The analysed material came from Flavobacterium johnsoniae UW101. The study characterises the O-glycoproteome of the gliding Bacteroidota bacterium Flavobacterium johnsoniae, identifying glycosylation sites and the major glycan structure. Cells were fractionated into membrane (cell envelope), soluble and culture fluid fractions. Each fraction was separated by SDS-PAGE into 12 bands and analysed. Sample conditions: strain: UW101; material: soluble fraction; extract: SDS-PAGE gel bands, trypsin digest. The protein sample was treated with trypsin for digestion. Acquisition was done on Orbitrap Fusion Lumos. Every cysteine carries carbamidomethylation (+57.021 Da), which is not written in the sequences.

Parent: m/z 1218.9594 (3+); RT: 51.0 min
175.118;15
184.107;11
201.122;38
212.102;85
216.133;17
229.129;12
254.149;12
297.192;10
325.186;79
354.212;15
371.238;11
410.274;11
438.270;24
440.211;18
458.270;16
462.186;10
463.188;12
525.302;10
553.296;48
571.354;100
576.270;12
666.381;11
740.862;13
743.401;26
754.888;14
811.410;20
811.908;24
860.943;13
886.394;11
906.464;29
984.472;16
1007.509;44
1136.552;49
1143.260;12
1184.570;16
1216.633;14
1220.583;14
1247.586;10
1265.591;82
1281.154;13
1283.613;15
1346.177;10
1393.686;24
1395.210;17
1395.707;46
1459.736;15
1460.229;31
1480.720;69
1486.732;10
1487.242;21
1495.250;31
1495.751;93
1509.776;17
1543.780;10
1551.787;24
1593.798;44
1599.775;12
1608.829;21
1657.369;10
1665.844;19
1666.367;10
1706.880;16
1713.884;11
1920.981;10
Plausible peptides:
  DLPNLLAEVEEGRDAINVILSKEETYGDISPVR | 0.99
Molecular formula: C159H260N42O56
Precursor mass error: -6.1 ppm
Intensity explained: 79%
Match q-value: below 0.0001
Protein: tRNA-2-methylthio-N(6)-dimethylallyladenosine synthase (miaB, A5FIU2)
Location: 130-162
Species: Flavobacterium johnsoniae
Order taken from the database: D1-L2, P3-N4, V9-E10, G12-A15, I16-V18, G27-D28, P31-V32
Ion assignments:
175.118;15 = y(1)
184.107;11 = int PN-CO
201.122;38 = a(2)
212.102;85 = int PN
216.133;17 = int SK
229.129;12 = none
254.149;12 = none
297.192;10 = none
325.186;79 = int LPN
354.212;15 = y(3)-NH3
371.238;11 = y(3)
410.274;11 = none
438.270;24 = int LPNL
440.211;18 = b(4)
458.270;16 = y(4)
462.186;10 = none
463.188;12 = none
525.302;10 = a(5)
553.296;48 = b(5)
571.354;100 = y(5)
576.270;12 = none
666.381;11 = b(6)
740.862;13 = y(13)²⁺
743.401;26 = y(7)
754.888;14 = none
811.410;20 = none
811.908;24 = b(15)²⁺
860.943;13 = none
886.394;11 = none
906.464;29 = y(8)
984.472;16 = none
1007.509;44 = y(9)
1136.552;49 = y(10)
1143.260;12 = none
1184.570;16 = none
1216.633;14 = y(22)²⁺
1220.583;14 = none
1247.586;10 = y(11)-H2O
1265.591;82 = y(11)
1281.154;13 = y(23)²⁺
1283.613;15 = none
1346.177;10 = none
1393.686;24 = y(12)
1395.210;17 = y(25)²⁺
1395.707;46 = y(25)²⁺ iso1
1459.736;15 = y(26)²⁺
1460.229;31 = y(26)²⁺ iso1
1480.720;69 = y(13)
1486.732;10 = y(27)-NH3²⁺
1487.242;21 = y(27)-NH3²⁺ iso1
1495.250;31 = y(27)²⁺
1495.751;93 = y(27)²⁺ iso1
1509.776;17 = none
1543.780;10 = none
1551.787;24 = y(28)²⁺
1593.798;44 = y(14)
1599.775;12 = none
1608.829;21 = none
1657.369;10 = none
1665.844;19 = none
1666.367;10 = none
1706.880;16 = y(15)
1713.884;11 = y(31)²⁺
1920.981;10 = none